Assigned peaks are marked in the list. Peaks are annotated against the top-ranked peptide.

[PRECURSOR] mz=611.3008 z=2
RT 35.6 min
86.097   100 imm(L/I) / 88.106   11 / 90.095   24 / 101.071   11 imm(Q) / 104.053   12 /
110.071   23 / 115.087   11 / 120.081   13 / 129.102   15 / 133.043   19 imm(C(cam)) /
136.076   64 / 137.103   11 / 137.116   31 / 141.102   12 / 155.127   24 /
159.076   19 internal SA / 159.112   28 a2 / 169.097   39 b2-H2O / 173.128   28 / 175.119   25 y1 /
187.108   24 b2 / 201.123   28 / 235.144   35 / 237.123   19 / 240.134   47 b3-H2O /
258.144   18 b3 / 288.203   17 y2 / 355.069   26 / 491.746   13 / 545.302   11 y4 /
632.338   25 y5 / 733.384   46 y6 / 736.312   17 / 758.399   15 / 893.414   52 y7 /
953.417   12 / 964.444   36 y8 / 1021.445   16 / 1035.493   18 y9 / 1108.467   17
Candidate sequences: {"VSAAC[+57.0215]TSQELR": 0.99}
Molecular formula: C48H84N16O19S; Calculated mass: 1220.5819 Da; Mass error: +4.2 ppm; Explained intensity: 53%; Species: Homo sapiens; Neutral mass: 1220.587 Da; Residues the ladder does not order: V1-S2, Q8-E9

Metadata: The sample was sourced from Homo sapiens. Spectra were acquired by HCD fragmentation.